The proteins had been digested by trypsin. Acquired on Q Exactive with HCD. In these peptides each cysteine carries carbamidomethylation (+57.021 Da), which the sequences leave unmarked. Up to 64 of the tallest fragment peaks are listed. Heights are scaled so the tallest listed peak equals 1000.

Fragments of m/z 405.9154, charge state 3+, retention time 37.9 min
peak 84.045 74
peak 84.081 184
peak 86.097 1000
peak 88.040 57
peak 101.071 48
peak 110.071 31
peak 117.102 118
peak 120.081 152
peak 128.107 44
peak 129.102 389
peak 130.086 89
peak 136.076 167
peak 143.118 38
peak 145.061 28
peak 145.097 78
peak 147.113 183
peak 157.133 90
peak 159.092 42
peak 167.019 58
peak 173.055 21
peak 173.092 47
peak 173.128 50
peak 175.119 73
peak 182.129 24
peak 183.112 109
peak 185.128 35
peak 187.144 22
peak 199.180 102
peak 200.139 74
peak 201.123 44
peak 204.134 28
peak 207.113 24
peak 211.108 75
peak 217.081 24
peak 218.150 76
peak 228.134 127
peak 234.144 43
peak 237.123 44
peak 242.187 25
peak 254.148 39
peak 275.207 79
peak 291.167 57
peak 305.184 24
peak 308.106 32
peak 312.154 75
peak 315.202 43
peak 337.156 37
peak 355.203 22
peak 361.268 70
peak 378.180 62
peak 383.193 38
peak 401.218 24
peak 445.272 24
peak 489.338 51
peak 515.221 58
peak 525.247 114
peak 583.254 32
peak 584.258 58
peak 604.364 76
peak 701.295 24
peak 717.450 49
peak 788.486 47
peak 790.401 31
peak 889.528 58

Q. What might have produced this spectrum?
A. VQVTALDTLKK
Certainty: 0.99

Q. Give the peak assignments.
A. imm(L/I) 86.10, y1-H2O 129.10, imm(K-NH3) 84.08, y1 147.11, b2 228.13, y1-NH3 130.09, y2 275.21, y5 604.36, b2-NH3 211.11, a2 200.14, imm(Q-NH3) 84.05, y8 889.53, imm(D) 88.04, y4 489.34, y6 717.45, imm(Q) 101.07, y7 788.49, y8++ 445.27

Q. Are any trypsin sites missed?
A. 1, after K10.